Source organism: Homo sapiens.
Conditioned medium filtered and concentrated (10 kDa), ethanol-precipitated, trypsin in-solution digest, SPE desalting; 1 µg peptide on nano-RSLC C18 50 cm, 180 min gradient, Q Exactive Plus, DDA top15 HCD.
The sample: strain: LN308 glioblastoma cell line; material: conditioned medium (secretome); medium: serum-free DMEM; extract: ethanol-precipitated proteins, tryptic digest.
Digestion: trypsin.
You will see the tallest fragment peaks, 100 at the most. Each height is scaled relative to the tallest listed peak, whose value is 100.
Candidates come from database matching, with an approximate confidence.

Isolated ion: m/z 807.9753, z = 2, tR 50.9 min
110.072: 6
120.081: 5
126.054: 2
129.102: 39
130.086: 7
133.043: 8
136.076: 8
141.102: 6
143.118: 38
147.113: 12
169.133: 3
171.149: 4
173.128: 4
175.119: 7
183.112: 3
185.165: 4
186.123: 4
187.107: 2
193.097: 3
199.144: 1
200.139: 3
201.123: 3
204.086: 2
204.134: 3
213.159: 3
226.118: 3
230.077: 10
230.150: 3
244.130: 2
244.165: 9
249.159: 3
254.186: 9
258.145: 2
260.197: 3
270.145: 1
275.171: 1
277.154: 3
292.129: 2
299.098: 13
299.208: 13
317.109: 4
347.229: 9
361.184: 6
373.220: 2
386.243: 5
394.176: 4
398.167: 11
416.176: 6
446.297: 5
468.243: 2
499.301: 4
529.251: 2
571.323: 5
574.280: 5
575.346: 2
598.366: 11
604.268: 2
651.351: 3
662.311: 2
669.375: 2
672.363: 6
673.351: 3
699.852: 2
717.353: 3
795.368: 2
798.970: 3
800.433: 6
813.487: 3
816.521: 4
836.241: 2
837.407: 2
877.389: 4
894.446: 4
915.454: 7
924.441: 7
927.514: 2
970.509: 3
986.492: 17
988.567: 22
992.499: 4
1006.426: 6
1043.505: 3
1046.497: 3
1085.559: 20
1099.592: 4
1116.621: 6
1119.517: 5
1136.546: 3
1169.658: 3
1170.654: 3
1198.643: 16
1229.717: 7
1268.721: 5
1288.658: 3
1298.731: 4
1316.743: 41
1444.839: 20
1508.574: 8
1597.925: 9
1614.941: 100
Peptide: [Carbamidomethyl]-LKSLQGDKLEVSLK
Estimated probability: 75%
Other possibilities: none of these 25%
Peak assignments: 147.113 is y1; 260.197 is y2; 347.229 is y3; 446.297 is y4; 575.346 is y5; 816.521 is y7; 988.567 is y9; 1116.621 is y10; 1229.717 is y11; 1316.743 is y12; 1444.839 is y13; 299.208 is b2; 386.243 is b3; 1169.658 is b10; 1268.721 is b11; 129.102 is y1-H2O; 130.086 is y1-NH3; 1099.592 is y10-NH3; 1298.731 is y12-H2O; 669.375 is b12-H2O^2+; 143.118 is a1; 798.970 is prec-H2O^2+; 1614.941 is prec; 1170.654 is b10 iso1